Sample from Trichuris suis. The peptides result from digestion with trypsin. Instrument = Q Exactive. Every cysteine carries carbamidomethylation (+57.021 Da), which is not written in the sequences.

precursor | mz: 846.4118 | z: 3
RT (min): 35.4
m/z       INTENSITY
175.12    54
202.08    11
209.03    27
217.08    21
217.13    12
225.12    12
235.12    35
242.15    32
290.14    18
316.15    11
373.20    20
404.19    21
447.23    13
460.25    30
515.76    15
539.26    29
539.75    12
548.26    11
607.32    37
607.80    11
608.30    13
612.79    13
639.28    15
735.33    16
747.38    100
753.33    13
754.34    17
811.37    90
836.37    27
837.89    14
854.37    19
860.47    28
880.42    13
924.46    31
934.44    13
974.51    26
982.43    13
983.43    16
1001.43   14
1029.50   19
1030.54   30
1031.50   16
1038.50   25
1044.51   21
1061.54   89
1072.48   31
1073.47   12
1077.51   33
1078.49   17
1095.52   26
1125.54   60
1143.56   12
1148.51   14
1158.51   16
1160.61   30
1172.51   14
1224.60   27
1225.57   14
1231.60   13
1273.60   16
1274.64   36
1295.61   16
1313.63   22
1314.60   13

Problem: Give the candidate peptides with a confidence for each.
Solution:
1. LQPHEFQGGTFAVSNLGM[+15.9949]FGIDR (99%)

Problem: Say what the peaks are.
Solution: 175.12 (y1), 202.08 (internal-SN), 225.12 (b2-NH3), 235.12 (internal-PH), 242.15 (b2), 290.14 (y2), 460.25 (y4), 539.26 (b10-H2O²⁺), 539.75 (b10-NH3²⁺), 548.26 (b10²⁺), 607.32 (y5), 612.79 (b11-H2O²⁺), 639.28 (internal-PHEFQ), 735.33 (b6-NH3), 747.38 (y7-CH4SO), 754.34 (y6), 811.37 (y7), 860.47 (y8-CH4SO), 880.42 (b7), 924.46 (y8), 974.51 (y9-CH4SO), 1031.50 (y19²⁺), 1038.50 (y9), 1061.54 (y10-CH4SO), 1077.51 (b10-H2O), 1078.49 (b10-NH3), 1095.52 (b10), 1125.54 (y10), 1160.61 (y11-CH4SO), 1224.60 (y11), 1225.57 (b11-NH3), 1295.61 (b12-H2O), 1313.63 (b12)

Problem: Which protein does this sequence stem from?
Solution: Acetyltransferase component of pyruvate dehydrogenase complex (M513_10321, A0A085LV41), residues 413 to 435; number of other genes with the same peptide: 1.

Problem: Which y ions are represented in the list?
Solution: y1, y2, y4, y5, y6, y7, y8, y9, y10, y11 and y19.